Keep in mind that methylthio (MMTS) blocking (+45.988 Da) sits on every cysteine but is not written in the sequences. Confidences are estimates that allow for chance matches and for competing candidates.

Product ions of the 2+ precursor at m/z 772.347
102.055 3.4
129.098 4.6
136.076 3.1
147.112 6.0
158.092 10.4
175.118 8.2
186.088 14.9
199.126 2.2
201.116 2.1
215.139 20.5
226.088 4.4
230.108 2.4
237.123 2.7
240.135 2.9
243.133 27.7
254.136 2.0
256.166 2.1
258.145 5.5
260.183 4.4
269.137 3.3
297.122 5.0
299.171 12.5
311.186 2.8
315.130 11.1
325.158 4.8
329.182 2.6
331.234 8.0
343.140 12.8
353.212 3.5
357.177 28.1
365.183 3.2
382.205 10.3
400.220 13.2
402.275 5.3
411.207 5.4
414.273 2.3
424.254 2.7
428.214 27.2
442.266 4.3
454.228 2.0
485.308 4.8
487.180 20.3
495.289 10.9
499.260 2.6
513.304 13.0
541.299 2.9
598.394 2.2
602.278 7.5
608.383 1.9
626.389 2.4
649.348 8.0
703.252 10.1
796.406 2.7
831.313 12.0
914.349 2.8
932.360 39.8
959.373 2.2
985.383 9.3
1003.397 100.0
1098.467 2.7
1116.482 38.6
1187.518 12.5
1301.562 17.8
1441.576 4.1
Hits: {"LENAIATQTDYCR": "99%"}
Chemical formula: C63H102N18O23S2 | Explained intensity: 75% | Source protein: Fibrinogen beta chain (FGB, Q02020) | Location: 186-198 | Organism: Gallus gallus | Precursor neutral mass: 1542.679 Da | Order taken from the database: L1-E2, T9-D10, Y11-C12
Labelled peaks:
  102.055 imm E
  136.076 imm Y
  158.092 y1-NH3
  175.118 y1
  186.088 internal-NA
  215.139 a2
  243.133 b2
  256.166 internal-AIA
  297.122 internal-ENA-H2O
  299.171 internal-NAI
  315.130 internal-ENA
  329.182 a3
  357.177 b3
  400.220 a4
  428.214 b4
  487.180 y3
  513.304 a5
  541.299 b5
  703.252 y5
  831.313 y6
  914.349 y7-H2O
  932.360 y7
  985.383 y8-H2O
  1003.397 y8
  1098.467 y9-H2O
  1116.482 y9
  1187.518 y10
  1301.562 y11

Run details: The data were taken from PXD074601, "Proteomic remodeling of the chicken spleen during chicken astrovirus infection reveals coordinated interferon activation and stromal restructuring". The sample analysed here came from Gallus gallus. Experimental condition: strain: specific-pathogen-free White Leghorn; material: spleen; time: 4 days post-infection. Proteolysis: trypsin. Acquisition instrument: Q Exactive.